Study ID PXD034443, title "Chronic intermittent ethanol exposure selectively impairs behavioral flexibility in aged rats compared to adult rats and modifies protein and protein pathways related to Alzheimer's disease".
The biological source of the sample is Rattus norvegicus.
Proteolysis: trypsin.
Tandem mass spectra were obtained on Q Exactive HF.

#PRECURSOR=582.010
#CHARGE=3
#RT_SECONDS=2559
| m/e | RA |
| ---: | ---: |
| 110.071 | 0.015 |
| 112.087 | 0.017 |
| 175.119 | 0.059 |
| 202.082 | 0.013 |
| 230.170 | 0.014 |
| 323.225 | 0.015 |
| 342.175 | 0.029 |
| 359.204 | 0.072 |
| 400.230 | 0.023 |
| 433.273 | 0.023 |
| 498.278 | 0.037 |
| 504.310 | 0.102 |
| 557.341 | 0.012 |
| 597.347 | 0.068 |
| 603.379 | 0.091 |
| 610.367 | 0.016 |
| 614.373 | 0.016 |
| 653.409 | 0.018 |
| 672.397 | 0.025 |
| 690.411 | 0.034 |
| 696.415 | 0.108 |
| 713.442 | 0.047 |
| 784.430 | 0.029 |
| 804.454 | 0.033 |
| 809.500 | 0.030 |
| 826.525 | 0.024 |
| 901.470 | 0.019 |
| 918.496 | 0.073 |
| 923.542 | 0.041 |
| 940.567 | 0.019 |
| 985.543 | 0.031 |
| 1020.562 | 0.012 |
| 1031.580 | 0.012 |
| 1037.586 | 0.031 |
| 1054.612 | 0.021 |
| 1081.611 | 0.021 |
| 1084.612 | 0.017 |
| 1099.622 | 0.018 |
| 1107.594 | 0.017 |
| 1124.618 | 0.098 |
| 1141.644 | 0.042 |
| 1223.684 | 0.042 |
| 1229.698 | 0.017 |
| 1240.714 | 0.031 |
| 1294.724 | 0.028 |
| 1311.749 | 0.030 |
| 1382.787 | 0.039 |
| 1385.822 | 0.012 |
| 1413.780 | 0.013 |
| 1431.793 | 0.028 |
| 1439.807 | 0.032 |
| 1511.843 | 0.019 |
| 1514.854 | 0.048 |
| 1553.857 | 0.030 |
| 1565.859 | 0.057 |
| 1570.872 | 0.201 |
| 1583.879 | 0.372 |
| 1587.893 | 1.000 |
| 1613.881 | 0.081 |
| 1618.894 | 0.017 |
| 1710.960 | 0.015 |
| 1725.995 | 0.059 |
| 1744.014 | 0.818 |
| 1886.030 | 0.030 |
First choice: (tmtpro)-GAAVSNNIVVRPSR - almost certain, 99%
Modifications: a TMTpro tag on the N-terminus
Formula: C68[13C]7H131N23[15N]2O22
Calculated monoisotopic mass: 1743.0076 Da
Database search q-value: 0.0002
Measured neutral mass: 1743.008 Da
Order taken from the database: V10-R11, P12-S13
Peak identities: 1744.014 parent, 696.415 y6-NH3, 504.310 b3, 1124.618 y10-NH3, 603.379 b4, 918.496 b7, 359.204 y3, 597.347 y5-NH3, 175.119 y1, 713.442 y6, 1141.644 y10, 1223.684 y11-NH3, 923.542 y8-NH3, 1382.787 y13, 498.278 y4-NH3, 690.411 b5, 804.454 b6, 1240.714 y11, 1037.586 y9-NH3, 1311.749 y12, 809.500 y7-NH3, 342.175 y3-NH3, 1294.724 y12-NH3, 672.397 b5-H2O, 826.525 y7, 433.273 b2, 1054.612 y9, 901.470 b7-NH3, 940.567 y8, 112.087 R-NH3 immonium, 614.373 y5, 1031.580 b8, 1385.822 b11